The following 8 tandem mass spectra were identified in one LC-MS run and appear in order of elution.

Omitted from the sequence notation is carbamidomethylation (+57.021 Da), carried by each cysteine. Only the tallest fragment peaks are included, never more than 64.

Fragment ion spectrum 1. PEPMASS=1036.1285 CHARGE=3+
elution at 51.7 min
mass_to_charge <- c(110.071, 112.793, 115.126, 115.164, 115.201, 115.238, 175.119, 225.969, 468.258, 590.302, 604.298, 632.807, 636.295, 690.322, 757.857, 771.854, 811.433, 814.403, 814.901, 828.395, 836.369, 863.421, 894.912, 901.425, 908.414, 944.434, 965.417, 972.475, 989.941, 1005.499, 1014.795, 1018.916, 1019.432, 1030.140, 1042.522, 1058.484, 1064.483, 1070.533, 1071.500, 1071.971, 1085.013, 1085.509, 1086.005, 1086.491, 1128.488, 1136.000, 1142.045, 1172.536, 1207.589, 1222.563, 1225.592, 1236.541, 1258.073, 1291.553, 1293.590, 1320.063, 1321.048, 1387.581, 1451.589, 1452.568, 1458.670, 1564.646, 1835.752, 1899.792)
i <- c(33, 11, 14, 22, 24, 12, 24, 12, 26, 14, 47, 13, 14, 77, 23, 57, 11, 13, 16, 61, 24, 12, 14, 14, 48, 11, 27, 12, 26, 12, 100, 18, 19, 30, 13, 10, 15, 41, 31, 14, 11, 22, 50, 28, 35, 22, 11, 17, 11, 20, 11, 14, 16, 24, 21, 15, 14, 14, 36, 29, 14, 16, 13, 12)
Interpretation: RVPDLTECVHGDYLCYYEAEM[Oxidation]QWR [0.90]
Fragment matches:
| m/z | ion |
|---|---|
| 110.071 | immonium H |
| 175.119 | y1 |
| 468.258 | b4 |
| 604.298 | b10^2+ |
| 632.807 | b11^2+ |
| 636.295 | y4 |
| 690.322 | b12^2+ |
| 771.854 | b13^2+ |
| 811.433 | b7 |
| 828.395 | b14^2+ |
| 836.369 | y6 |
| 908.414 | b15^2+ |
| 965.417 | y7 |
| 989.941 | b16^2+ |
| 1014.795 | precursor-CH4SO^3+ |
| 1018.916 | y15^2+ |
| 1064.483 | y8-CH4SO |
| 1070.533 | b9 |
| 1128.488 | y8 |
| 1136.000 | b18^2+ |
| 1207.589 | b10 |
| 1291.553 | y9 |
| 1320.063 | y20^2+ |
| 1387.581 | y10-CH4SO |
| 1451.589 | y10 |
| 1564.646 | y11 |
| 1899.792 | y14 |

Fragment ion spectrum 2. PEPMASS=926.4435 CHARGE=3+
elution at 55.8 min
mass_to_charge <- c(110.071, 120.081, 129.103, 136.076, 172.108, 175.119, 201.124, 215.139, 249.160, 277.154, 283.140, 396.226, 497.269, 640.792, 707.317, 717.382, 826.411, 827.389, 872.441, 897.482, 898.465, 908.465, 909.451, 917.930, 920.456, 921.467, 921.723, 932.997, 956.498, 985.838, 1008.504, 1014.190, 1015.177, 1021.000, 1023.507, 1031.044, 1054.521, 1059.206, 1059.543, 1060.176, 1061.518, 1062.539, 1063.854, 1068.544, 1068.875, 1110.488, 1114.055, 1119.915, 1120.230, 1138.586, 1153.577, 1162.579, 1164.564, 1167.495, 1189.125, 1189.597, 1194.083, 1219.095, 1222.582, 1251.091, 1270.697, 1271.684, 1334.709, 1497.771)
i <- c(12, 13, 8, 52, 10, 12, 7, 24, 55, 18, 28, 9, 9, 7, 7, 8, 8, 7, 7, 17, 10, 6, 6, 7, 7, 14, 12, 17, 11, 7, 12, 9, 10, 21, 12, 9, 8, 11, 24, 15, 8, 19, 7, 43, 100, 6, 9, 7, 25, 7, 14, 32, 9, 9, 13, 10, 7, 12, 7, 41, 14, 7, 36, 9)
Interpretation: YLGGCSVGSYVHYPTISTDM[Oxidation]LSVVR [0.90]
Fragment matches:
| m/z | ion |
|---|---|
| 110.071 | immonium H |
| 136.076 | immonium Y |
| 175.119 | y1 |
| 249.160 | a2 |
| 277.154 | b2 |
| 640.792 | b12^2+ |
| 920.456 | precursor-H2O^3+ |
| 1021.000 | y18^2+ |
| 1023.507 | y9 |
| 1061.518 | y19-H2O^2+ |
| 1114.055 | y20^2+ |
| 1194.083 | y21^2+ |
| 1219.095 | y23-CH4SO^2+ |
| 1222.582 | y22^2+ |
| 1251.091 | y23^2+ |
| 1270.697 | y12-CH4SO |
| 1334.709 | y12 |
| 1497.771 | y13 |

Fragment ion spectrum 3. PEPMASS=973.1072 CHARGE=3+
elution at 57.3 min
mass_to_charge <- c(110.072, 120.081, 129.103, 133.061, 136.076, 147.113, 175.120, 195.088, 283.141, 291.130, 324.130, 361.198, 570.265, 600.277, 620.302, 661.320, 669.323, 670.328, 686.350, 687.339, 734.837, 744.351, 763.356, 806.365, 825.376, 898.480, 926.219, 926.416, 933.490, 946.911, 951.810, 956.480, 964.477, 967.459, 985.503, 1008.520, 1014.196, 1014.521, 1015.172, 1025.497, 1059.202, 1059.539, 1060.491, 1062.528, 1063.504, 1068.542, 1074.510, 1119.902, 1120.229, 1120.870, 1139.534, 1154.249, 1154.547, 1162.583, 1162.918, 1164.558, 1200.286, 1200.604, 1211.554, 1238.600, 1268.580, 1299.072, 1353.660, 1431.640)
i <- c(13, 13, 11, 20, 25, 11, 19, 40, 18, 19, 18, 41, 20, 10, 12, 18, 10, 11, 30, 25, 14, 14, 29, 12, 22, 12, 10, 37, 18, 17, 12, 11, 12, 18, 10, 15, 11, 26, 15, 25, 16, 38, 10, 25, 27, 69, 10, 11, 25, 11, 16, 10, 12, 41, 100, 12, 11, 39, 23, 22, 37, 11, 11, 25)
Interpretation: GHEYLSHPFAVTM[Oxidation]YGGEVYWTDWR [0.99]
Fragment matches:
| m/z | ion |
|---|---|
| 110.072 | immonium H |
| 120.081 | immonium F |
| 136.076 | immonium Y |
| 175.120 | y1 |
| 195.088 | b2 |
| 324.130 | b3 |
| 361.198 | y2 |
| 570.265 | b10^2+ |
| 600.277 | b5 |
| 661.320 | b12-H2O^2+ |
| 670.328 | b12^2+ |
| 734.837 | b13-H2O^2+ |
| 763.356 | y5 |
| 806.365 | b7-H2O |
| 825.376 | b14^2+ |
| 926.416 | y6 |
| 946.911 | b17^2+ |
| 1025.497 | y7 |
| 1139.534 | b10 |
| 1154.547 | y8 |
| 1211.554 | y9 |
| 1238.600 | b11 |
| 1268.580 | y10 |
| 1431.640 | y11 |

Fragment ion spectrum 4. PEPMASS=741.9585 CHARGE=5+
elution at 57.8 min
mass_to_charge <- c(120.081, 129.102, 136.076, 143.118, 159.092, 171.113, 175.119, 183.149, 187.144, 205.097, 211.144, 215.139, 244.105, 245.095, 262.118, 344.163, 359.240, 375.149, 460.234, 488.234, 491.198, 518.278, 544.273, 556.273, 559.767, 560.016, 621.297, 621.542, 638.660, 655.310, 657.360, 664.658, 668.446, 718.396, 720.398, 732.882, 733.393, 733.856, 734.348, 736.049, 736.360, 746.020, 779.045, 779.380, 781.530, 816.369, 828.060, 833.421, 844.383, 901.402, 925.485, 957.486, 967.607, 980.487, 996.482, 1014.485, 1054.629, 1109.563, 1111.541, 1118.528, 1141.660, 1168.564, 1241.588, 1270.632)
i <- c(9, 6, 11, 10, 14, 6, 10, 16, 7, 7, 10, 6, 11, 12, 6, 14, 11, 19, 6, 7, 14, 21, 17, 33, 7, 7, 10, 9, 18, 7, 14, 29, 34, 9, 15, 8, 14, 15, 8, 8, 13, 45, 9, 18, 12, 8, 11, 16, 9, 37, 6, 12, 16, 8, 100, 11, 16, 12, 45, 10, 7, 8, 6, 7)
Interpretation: AFITHAGSHGLFEGLCHGVPM[Oxidation]VM[Oxidation]LPLGGDQPDNAK [0.90]
Fragment matches:
| m/z | ion |
|---|---|
| 120.081 | immonium F |
| 129.102 | y1-H2O |
| 143.118 | internal-GL-CO |
| 171.113 | internal-GL |
| 183.149 | internal-LP-CO |
| 187.144 | internal-IT-CO |
| 211.144 | internal-LP |
| 215.139 | internal-IT |
| 245.095 | internal-PM[Oxidation] |
| 344.163 | internal-VPM[Oxidation] |
| 491.198 | internal-PM[Oxidation]VM[Oxidation] |
| 544.273 | y5 |
| 556.273 | y11^2+ |
| 655.310 | y6-NH3 |
| 664.658 | b19^3+ |
| 746.020 | b21^3+ |
| 779.045 | b22^3+ |
| 779.380 | b22^3+ M+1 |
| 828.060 | b23^3+ |
| 844.383 | y8 |
| 901.402 | y9 |
| 996.482 | b19^2+ |
| 1014.485 | y10 |
| 1111.541 | y11 |
| 1118.528 | b21^2+ |
| 1241.588 | b23^2+ |

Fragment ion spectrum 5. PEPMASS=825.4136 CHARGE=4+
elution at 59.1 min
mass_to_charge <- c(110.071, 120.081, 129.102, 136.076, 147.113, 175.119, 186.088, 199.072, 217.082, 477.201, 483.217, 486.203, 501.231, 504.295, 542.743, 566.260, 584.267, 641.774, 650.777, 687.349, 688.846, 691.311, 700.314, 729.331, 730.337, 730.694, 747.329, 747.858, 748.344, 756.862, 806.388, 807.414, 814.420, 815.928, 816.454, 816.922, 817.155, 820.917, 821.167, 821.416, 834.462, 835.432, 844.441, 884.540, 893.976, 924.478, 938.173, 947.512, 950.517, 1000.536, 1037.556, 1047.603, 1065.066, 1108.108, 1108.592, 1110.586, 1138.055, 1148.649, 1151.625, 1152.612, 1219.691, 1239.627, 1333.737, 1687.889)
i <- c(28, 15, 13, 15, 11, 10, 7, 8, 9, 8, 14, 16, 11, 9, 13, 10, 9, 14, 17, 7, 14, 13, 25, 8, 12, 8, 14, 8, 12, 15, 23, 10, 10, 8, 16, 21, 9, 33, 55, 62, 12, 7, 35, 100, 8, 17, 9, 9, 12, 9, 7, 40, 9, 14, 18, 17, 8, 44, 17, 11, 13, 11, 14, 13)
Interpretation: ETEEHAHHLSEVLVPTLHEYILCAETLK [0.90]
Fragment matches:
| m/z | ion |
|---|---|
| 110.071 | immonium H |
| 129.102 | y1-H2O |
| 136.076 | immonium Y |
| 147.113 | y1 |
| 477.201 | b8-H2O^2+ |
| 486.203 | b8^2+ |
| 542.743 | b9^2+ |
| 641.774 | b11-H2O^2+ |
| 650.777 | b11^2+ |
| 687.349 | b18^3+ |
| 688.846 | y11^2+ |
| 691.311 | b12-H2O^2+ |
| 700.314 | b12^2+ |
| 747.858 | b13-H2O^2+ |
| 756.862 | b13^2+ |
| 806.388 | b14^2+ |
| 820.917 | precursor-H2O^4+ |
| 821.167 | precursor-NH3^4+ |
| 821.416 | precursor-NH3^4+ M+1 |
| 835.432 | y14-H2O^2+ |
| 844.441 | y14^2+ |
| 893.976 | y15^2+ |
| 947.512 | y8 |
| 950.517 | y16^2+ |
| 1108.108 | y19^2+ |
| 1110.586 | y9 |
| 1239.627 | y10 |
| 1687.889 | y14 |
Probably co-isolated: ESVNATYPVAIVMVR, charge 2, m/z 824.94; its peaks: y1 175.119, b2 217.082, b5 501.231, y4 504.295, y8 884.540, y9 1047.603, y10 1148.649, y11 1219.691, y12 1333.737

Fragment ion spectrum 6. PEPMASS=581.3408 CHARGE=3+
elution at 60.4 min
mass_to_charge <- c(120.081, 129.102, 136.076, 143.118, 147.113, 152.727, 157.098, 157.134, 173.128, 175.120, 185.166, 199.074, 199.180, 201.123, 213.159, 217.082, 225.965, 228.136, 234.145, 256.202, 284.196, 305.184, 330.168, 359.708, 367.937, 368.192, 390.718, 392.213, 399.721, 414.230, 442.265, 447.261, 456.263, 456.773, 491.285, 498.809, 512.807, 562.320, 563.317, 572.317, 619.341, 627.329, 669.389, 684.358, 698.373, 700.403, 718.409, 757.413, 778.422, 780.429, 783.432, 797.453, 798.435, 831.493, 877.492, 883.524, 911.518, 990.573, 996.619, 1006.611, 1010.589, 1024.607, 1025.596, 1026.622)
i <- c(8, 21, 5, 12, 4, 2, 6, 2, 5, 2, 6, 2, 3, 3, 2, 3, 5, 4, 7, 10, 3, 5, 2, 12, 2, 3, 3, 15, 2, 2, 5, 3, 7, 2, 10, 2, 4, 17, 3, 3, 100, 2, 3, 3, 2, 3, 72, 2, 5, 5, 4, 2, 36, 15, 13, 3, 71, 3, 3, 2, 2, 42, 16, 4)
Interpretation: KVGPSLSELIVGAVSASK [0.99]
Fragment matches:
| m/z | ion |
|---|---|
| 129.102 | y1-H2O |
| 147.113 | y1 |
| 157.098 | internal-VG |
| 173.128 | internal-SL-CO |
| 185.166 | internal-IV-CO |
| 201.123 | internal-SL |
| 213.159 | internal-IV |
| 217.082 | internal-SE |
| 228.136 | internal-VGA |
| 234.145 | y2 |
| 305.184 | y3 |
| 330.168 | internal-LSE |
| 359.708 | y8^2+ |
| 390.718 | b8-H2O^2+ |
| 392.213 | y4 |
| 399.721 | b8^2+ |
| 447.261 | b9-H2O^2+ |
| 456.263 | b9^2+ |
| 491.285 | y5 |
| 512.807 | b10^2+ |
| 562.320 | y6 |
| 572.317 | y12-NH3^2+ |
| 619.341 | y7 |
| 669.389 | b7 |
| 700.403 | y8-H2O |
| 718.409 | y8 |
| 780.429 | b8-H2O |
| 798.435 | b8 |
| 831.493 | y9 |
| 883.524 | a9 |
| 911.518 | b9 |
| 1024.607 | b10 |

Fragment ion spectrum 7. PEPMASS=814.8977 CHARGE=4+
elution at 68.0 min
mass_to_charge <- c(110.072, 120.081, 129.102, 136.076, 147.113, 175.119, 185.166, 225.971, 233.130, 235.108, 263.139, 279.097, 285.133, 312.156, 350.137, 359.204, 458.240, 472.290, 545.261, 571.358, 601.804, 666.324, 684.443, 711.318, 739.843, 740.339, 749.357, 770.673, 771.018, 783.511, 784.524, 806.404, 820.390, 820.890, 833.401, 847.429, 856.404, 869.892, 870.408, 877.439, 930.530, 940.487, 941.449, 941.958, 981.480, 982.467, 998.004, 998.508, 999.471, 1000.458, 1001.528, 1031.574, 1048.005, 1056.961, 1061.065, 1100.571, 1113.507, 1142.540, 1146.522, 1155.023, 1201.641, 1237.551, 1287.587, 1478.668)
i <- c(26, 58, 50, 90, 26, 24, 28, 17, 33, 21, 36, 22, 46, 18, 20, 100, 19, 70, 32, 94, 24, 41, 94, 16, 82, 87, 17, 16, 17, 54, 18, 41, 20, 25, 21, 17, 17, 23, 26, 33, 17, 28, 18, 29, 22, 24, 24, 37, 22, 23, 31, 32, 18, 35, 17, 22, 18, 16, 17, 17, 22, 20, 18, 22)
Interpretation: HFPDDHVQLLEM[Oxidation]PYSGDDITM[Oxidation]VIVLPSR [0.99]
Fragment matches:
| m/z | ion |
|---|---|
| 110.072 | immonium H |
| 120.081 | immonium F |
| 136.076 | immonium Y |
| 175.119 | y1 |
| 285.133 | b2 |
| 359.204 | y3 |
| 472.290 | y4 |
| 545.261 | b9^2+ |
| 571.358 | y5 |
| 601.804 | b10^2+ |
| 666.324 | b11^2+ |
| 684.443 | y6 |
| 739.843 | b12^2+ |
| 740.339 | b12^2+ M+1 |
| 783.511 | y7 |
| 869.892 | b14^2+ |
| 1056.961 | b18^2+ |
| 1113.507 | b19^2+ |
| 1155.023 | b20-H2O^2+ |
| 1237.551 | b21^2+ |
| 1478.668 | b12 |

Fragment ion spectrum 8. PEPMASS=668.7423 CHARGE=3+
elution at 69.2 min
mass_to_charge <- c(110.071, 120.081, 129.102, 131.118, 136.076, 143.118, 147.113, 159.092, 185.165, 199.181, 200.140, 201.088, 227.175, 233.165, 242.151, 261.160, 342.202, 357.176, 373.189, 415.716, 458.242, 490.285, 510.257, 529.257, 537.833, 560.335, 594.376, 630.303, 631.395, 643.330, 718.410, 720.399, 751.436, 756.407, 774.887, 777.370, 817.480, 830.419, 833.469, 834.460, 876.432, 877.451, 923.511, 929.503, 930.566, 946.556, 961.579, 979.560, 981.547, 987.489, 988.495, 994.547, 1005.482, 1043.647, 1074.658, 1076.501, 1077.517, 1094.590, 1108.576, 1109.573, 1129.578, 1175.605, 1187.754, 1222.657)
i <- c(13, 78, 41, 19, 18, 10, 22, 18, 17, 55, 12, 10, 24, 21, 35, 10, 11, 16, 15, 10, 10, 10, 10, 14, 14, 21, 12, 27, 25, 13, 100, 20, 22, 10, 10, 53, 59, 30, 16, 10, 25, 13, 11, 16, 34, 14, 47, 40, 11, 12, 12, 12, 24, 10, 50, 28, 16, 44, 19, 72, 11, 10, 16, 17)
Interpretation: KLPPVSEPLLLVSATQLAK [0.90]
Fragment matches:
| m/z | ion |
|---|---|
| 129.102 | y1-H2O |
| 147.113 | y1 |
| 200.140 | y2-H2O |
| 510.257 | internal-PPVSE |
| 537.833 | b10^2+ |
| 560.335 | y5 |
| 594.376 | b11^2+ |
| 718.410 | y7 |
| 751.436 | b7 |
| 817.480 | y8 |
| 930.566 | y9 |
| 961.579 | b9 |
| 1043.647 | y10 |
| 1074.658 | b10 |
| 1187.754 | b11 |

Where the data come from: Organism of origin: Scophthalmus maximus. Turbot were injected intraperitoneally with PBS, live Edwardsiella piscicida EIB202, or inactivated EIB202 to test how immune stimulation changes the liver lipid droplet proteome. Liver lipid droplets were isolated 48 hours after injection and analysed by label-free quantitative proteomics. The sample: material: liver lipid droplets; time: 48 hours post-injection; treatment: PBS injection (control). Digestion enzyme: trypsin. Setup: Q Exactive HF, HCD.